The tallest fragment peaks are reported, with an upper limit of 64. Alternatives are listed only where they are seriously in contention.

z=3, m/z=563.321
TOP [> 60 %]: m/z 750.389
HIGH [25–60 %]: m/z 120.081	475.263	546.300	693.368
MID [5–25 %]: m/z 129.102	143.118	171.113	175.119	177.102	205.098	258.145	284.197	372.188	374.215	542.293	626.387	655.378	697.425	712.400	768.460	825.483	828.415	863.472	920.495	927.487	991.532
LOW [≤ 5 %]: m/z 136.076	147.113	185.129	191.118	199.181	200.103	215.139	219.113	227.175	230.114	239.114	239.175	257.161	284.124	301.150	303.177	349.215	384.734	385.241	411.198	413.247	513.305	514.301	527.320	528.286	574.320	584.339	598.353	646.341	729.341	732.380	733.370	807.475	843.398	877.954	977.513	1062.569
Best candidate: VAIITGAAAGIGFATAQR
Match confidence: 0.99
PTMs: none
Molecular formula: C75H126N22O22
Monoisotopic mass: 1686.9417 Da
From protein: Glucose 1-dehydrogenase (H16_A3164, Q0K6Y2)
Position in protein: 7-24
Taxon: Cupriavidus necator
Observed mass: 1686.941 Da
Labelled peaks: {"120.08": "immonium F", "143.12": "a2", "171.11": "b2", "175.12": "y1", "177.10": "GF-CO internal", "185.13": "AI internal", "191.12": "FA-CO internal", "199.18": "II-CO internal", "200.10": "AQ internal", "205.10": "GF internal", "215.14": "IT internal", "219.11": "FA internal", "227.18": "II internal", "230.11": "TGA internal", "284.20": "b3", "301.15": "TAQ internal", "303.18": "y2", "372.19": "ATAQ internal", "374.22": "y3", "385.24": "IITG internal", "475.26": "y4", "528.29": "y5-H2O", "546.30": "y5", "626.39": "b7", "646.34": "y14++", "693.37": "y6", "697.43": "b8", "732.38": "y7-H2O", "733.37": "y7-NH3", "750.39": "y7", "768.46": "b9", "807.48": "b10-H2O", "825.48": "b10", "863.47": "y8", "920.50": "y9", "991.53": "y10", "1062.57": "y11"}

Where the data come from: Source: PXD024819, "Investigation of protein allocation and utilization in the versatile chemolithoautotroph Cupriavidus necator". This sample is of Cupriavidus necator H16 origin. Bead-beating lysis in urea/TEAB, DTT reduction, chloroacetamide alkylation, Lys-C and trypsin digestion, SPE cleanup; nanoLC C18 (50 cm) 90 min gradient on Q Exactive HF, data-dependent top-8 acquisition, label-free. Recorded for this sample: strain: H16 (DSM 428); genome: GCA_000009285.2; material: whole cells; setting: chemostat steady state; medium: minimal medium, ammonium limitation (fructose carbon source); dilution rate: 0.20 per hour. The protein sample was treated with trypsin for digestion. Acquisition details: instrument Q Exactive HF, fragmentation HCD.